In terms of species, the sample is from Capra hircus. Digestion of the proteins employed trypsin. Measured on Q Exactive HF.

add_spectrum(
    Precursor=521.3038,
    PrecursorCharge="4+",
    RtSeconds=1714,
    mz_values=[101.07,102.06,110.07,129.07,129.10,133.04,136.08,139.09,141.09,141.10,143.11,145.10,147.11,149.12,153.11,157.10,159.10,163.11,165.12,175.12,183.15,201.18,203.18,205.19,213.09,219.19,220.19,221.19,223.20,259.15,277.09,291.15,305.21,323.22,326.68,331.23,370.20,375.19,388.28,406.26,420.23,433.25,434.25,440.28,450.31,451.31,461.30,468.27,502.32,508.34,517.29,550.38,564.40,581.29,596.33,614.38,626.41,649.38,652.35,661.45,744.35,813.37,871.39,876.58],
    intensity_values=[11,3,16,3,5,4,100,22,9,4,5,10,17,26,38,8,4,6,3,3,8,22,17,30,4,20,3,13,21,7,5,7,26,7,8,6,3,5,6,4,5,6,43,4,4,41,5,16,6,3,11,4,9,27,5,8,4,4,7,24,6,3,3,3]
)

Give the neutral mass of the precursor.
Subtract 1.00728 from the m/z and multiply the result by 4: 2081.186 Da.

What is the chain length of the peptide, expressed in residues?
Its length is 10 residues.

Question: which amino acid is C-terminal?
Lysine, K.

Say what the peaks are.
451.31 → y1 +K[+304.2054]
564.40 → y2 +L
661.45 → y3 +P
331.23 → y3(2+)
626.41 → y6(2+) +ASK[+304.2054]
434.25 → b1 +[+304.2054]-E
581.29 → b2 +M[+15.9949]
744.35 → b3 +Y
517.29 → b2-CH4SO
813.37 → b4-H2O
406.26 → a1
102.06 → imm. E
136.08 → imm. Y

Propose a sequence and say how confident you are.
#1 [+304.2054]-EM[+15.9949]YSASK[+304.2054]PLK[+304.2054], probability 0.99

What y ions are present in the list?
y1, y2, y3 and y6.